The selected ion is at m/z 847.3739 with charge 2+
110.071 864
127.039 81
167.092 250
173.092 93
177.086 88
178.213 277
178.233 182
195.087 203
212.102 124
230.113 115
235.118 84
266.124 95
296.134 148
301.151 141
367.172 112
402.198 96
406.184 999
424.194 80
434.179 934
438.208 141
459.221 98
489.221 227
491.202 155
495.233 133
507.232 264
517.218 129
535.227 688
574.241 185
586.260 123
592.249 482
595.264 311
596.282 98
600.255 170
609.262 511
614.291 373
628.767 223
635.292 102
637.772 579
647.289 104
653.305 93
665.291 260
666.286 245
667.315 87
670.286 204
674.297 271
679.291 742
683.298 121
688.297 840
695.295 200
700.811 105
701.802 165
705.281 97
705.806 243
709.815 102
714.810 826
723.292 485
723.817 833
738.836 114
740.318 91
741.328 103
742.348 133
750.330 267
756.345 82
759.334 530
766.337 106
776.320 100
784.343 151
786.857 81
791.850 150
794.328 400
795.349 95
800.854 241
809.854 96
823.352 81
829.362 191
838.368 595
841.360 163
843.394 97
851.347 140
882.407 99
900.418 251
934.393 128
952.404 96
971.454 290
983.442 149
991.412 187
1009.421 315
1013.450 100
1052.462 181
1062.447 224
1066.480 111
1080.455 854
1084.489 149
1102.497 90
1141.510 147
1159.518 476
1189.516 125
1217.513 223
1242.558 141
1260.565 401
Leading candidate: (pyro)-QQGHTGMAGTGAHGTAATG - confident, 99%
Mods: cyclisation to pyroglutamate on the N-terminus; Formula: C67H104N24O26S; Precursor mass error: +3.4 ppm; Intensity explained: 79%; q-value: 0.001; Measured neutral mass: 1692.733 Da; Stretches of unproven order: Q2-H4
Labelled peaks:
y2 177.086
y7 614.291
y9 742.348
y10 843.394
y11 900.418
y12 971.454
y13 1102.497
y14 1159.518
y15 1260.565
y18²⁺ 791.850
b4 434.179
b5 535.227
b6 592.249
b7 723.292
b8 794.328
b9 851.347
b10 952.404
b11 1009.421
b12 1080.455
b13 1217.513
b13²⁺ 609.262
b14²⁺ 637.772
b15²⁺ 688.297
b16²⁺ 723.817
b17²⁺ 759.334
b18²⁺ 809.854
y3-H2O 230.113
y4-H2O 301.151
y5-H2O 402.198
y6-H2O 459.221
y7-H2O 596.282
y8-H2O 667.315
y11-H2O 882.407
y13-H2O 1084.489
y14-H2O 1141.510
y15-H2O 1242.558
b5-H2O 517.218
b6-H2O 574.241
b7-H2O 705.281
b8-H2O 776.320
b10-H2O 934.393
b11-H2O 991.412
b12-H2O 1062.447
b13-H2O²⁺ 600.255
b14-H2O²⁺ 628.767
b15-H2O²⁺ 679.291
b16-H2O²⁺ 714.810
b17-H2O²⁺ 750.330
b18-H2O²⁺ 800.854
a2 212.102
a4 406.184
a5 507.232
a7 695.295
a8 766.337
a9 823.352
a12 1052.462
a13 1189.516
p-H2O²⁺ 838.368
internal-GH-CO 167.092
internal-TA 173.092
internal-GH 195.087
internal-GAH 266.124
internal-GHT 296.134
internal-TGAH 367.172
internal-QGHT 424.194
H immonium 110.071

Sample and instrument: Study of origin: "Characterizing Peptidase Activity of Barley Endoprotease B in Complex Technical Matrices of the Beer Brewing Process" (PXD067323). Organisms in this study: Hordeum vulgare subsp. vulgare and Komagataella phaffii. The peptides were measured without protease digestion. Instrument: Orbitrap Fusion Lumos (fragmentation by HCD).